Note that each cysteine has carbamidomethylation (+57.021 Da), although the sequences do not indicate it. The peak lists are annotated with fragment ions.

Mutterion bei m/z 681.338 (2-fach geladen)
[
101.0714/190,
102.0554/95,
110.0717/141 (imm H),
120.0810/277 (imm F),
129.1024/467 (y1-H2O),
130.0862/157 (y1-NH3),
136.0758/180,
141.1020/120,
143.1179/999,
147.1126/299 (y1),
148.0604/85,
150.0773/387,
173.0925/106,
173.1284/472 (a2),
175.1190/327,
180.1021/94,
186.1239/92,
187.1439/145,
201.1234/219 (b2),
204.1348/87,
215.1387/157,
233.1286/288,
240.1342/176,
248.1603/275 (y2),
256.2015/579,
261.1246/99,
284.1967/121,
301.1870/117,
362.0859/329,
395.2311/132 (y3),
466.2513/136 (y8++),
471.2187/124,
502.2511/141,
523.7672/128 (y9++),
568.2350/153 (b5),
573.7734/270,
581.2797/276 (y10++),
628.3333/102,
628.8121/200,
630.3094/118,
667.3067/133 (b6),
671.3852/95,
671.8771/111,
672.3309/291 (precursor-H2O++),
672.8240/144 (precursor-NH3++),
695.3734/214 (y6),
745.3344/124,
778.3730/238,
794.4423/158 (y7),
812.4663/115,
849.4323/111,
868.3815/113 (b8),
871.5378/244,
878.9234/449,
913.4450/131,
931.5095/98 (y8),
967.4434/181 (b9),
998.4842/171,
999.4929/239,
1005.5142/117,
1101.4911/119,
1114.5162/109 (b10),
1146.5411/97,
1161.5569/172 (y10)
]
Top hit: TVDN[Deamidated]HVSNVFTK
Confidence: almost certain
Not ruled out: none in contention
Calculated monoisotopic mass: 1360.6623 Da; Order not fixed by the main ion series: T1-V2, S7-N8

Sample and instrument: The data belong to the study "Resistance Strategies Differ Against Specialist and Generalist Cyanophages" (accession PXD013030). Recorded for this sample: organism: Synechococcus; treatment: cyanophage infection. Protease for the digest: trypsin. Acquisition: HCD on Q Exactive.